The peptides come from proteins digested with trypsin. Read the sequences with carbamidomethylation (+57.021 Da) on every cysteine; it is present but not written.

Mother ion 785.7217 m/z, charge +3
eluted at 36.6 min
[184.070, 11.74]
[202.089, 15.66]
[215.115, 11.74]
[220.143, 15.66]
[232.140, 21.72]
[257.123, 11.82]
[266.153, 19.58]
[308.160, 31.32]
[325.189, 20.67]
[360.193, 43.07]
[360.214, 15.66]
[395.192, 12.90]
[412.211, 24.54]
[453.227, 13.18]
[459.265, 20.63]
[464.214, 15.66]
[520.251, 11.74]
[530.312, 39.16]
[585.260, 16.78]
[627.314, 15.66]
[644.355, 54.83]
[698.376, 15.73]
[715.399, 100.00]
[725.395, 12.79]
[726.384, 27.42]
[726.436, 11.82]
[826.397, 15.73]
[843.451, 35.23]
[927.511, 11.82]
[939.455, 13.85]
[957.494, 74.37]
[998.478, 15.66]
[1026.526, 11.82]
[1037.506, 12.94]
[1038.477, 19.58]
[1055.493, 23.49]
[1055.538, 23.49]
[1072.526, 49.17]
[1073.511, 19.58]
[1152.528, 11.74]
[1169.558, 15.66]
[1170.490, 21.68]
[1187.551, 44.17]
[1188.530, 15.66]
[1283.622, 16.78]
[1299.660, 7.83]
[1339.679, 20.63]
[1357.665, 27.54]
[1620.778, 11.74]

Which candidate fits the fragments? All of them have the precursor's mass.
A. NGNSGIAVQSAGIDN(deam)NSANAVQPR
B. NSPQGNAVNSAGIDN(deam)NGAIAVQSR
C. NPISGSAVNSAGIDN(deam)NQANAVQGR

The peptide is NPISGSAVNSAGIDN(deam)NQANAVQGR (C).

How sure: probable, 90%
Close rivals: NPISGSAVNSAGIDNN(deam)QANAVQGR (unlikely, 5%)
Interpreted peaks (first sequence): 215.115: y2-NH3 | 232.140: y2 | 308.160: b3-NH3 | 325.189: b3 | 360.193: y3 | 395.192: b4-NH3 | 459.265: y4 | 530.312: y5 | 585.260: y11-H2O^2 | 627.314: b7 | 644.355: y6 | 698.376: y7-NH3 | 715.399: y7 | 726.384: b8 | 843.451: y8 | 957.494: y9 | 998.478: b11 | 1037.506: b12-H2O | 1038.477: b12-NH3 | 1055.493: b12 | 1072.526: y10 | 1169.558: y11-H2O | 1187.551: y11 | 1283.622: b14 | 1357.665: y13